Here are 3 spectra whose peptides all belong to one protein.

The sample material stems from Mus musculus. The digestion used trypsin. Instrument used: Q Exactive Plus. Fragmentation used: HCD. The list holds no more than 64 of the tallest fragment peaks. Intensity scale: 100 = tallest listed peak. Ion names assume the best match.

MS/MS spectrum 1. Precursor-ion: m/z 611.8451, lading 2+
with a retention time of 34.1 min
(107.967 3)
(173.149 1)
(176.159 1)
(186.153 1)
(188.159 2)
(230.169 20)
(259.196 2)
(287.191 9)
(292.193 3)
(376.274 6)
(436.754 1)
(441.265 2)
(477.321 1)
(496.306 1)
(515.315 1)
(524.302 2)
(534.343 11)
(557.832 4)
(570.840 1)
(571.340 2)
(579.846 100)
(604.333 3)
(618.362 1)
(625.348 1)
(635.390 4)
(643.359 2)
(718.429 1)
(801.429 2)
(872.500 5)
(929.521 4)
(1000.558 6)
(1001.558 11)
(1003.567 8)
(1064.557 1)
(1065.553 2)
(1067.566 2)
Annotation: y1 at 376.274; y2 at 477.321; y3 at 534.343; y4 at 635.390; b1 at 287.191; b3 at 441.265; y4-NH3 at 618.362; y5-CH4SO at 718.429; y7-CH4SO at 872.500; b4-CH4SO at 524.302; b5-CH4SO at 625.348; a1 at 259.196; prec-CH4SO++ at 579.846; tag ion at 230.169
Match: [+229.1629]-GPGM[+15.9949]TGTK[+229.1629] (confidence 0.99)

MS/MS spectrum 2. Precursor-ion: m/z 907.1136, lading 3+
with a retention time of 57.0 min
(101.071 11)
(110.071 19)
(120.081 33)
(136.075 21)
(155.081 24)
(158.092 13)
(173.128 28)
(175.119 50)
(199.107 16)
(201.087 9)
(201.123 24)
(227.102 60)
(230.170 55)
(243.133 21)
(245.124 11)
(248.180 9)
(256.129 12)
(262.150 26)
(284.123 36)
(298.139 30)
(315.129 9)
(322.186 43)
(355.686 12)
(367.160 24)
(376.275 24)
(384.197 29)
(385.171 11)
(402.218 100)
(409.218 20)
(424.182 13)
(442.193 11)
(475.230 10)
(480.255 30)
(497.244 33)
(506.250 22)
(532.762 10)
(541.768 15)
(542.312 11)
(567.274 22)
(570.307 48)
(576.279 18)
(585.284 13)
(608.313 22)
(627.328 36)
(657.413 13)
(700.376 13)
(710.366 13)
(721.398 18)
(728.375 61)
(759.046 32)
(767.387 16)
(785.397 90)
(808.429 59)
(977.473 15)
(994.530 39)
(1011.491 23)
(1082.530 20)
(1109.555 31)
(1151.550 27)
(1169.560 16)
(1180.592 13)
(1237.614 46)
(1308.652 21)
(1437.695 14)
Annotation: y1 at 175.119; y2 at 262.150; y3 at 409.218; y4 at 480.255; y5 at 608.313; y6 at 721.398; y7 at 808.429; y9 at 994.530; y10 at 1109.555; y11 at 1180.592; y12 at 1237.614; y13 at 1308.652; y14 at 1437.695; b2 at 402.218; b4 at 570.307; b5 at 627.328; b6 at 728.375; b7 at 785.397; b9 at 1011.491; b10 at 1082.530; b11 at 1169.560; y1-NH3 at 158.092; y2-NH3 at 245.124; b6-H2O at 710.366; b7-H2O at 767.387; b11-H2O at 1151.550; a4 at 542.312; a6 at 700.376; GP internal at 155.081; SL-CO internal at 173.128; PE-CO internal at 199.107; EA internal at 201.087; SL internal at 201.123; PE internal at 227.102; LE internal at 243.133; TGP internal at 256.129; DPA internal at 284.123; PEA internal at 298.139; AGAD internal at 315.129; TGPE internal at 385.171; imm(Q) at 101.071; imm(F) at 120.081; tag ion at 230.170
Match: [+229.1629]-GDPAGTGPEASLEAGADSVSLQAFSR (confidence 0.99)

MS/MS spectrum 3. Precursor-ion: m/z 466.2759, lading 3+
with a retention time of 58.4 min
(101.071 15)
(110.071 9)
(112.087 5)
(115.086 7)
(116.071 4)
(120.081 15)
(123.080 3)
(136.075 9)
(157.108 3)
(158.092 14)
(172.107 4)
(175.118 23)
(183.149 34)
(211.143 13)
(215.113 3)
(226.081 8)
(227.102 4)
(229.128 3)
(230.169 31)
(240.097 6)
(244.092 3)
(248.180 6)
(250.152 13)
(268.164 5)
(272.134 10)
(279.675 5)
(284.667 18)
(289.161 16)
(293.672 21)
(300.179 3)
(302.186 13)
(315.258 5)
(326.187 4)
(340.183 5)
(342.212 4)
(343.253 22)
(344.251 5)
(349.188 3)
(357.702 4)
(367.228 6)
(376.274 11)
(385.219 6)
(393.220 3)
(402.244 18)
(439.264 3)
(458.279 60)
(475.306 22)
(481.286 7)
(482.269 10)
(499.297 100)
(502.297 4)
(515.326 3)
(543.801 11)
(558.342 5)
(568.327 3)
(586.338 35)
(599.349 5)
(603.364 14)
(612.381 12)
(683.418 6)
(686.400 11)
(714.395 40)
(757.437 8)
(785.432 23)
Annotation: y1 at 175.118; y3 at 289.161; y4 at 402.244; y5 at 499.297; y5++ at 250.152; y6 at 612.381; y7 at 683.418; y7++ at 342.212; b1 at 343.253; b2 at 458.279; b3 at 586.338; b4 at 714.395; b5 at 785.432; y1-H2O at 157.108; y1-NH3 at 158.092; y2-NH3 at 215.113; y3-NH3 at 272.134; y4-NH3 at 385.219; y5-NH3 at 482.269; b3-H2O at 568.327; a1 at 315.258; a3 at 558.342; a4 at 686.400; a5 at 757.437; LP-CO internal at 183.149; LP internal at 211.143; DQ internal at 244.092; PLG internal at 268.164; imm(Q) at 101.071; imm(R-NH3) at 112.087; tag ion at 230.169
Match: [+229.1629]-LDQQALPLGGR (confidence 0.99)

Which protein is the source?
RNA-binding protein 10 (Rbm10, Q99KG3).

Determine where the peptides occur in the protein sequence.
LDQQALPLGGR (253-263), GPGMTGTK (464-471), GDPAGTGPEASLEAGADSVSLQAFSR (472-497).

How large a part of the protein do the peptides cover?
45 of 930 residues, which is 5%.